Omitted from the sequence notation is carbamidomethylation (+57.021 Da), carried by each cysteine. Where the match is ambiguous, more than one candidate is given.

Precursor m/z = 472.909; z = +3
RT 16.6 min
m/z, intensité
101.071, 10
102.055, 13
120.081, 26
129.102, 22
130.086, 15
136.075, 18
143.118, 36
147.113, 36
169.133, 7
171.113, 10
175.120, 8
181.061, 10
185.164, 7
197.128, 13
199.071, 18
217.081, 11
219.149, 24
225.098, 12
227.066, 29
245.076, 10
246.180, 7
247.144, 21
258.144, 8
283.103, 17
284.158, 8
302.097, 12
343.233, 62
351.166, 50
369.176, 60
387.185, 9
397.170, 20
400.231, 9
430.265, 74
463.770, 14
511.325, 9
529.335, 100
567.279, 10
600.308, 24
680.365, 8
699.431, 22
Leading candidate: SHPSSLQIYQEK
Estimated probability: 90%
Modified residues: none
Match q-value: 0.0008
Measured neutral mass: 1415.705 Da
Stretches of unproven order: S1-H2, P3-Q7, Y9-E11
Identified fragments: 101.071 (immonium Q); 102.055 (immonium E); 129.102 (y1-H2O); 130.086 (y1-NH3); 136.075 (immonium Y); 147.113 (y1); 225.098 (b2); 258.144 (y2-H2O); 369.176 (b7++); 387.185 (y3-NH3); 567.279 (y4); 680.365 (y5)
Likely also present: EDGIVSPVK (2+), giving 245.076 (b2); 246.180 (y2); 302.097 (b3); 343.233 (y3); 430.265 (y4); 529.335 (y5)

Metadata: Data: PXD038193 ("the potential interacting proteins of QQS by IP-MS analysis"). The analysed material came from Arabidopsis thaliana. Anthers at flower stages 12-15 were collected; proteins were immunoprecipitated via the FLAG or GFP tag and analysed by LC-MS/MS on an LTQ instrument. Conditions of this sample: material: anthers; time: flower stage 12-15; genotype: QQS overexpression (35S:QQS-Flag); extract: anti-FLAG immunoprecipitation. Proteolytic enzyme: trypsin. Data were collected with HCD fragmentation on LTQ.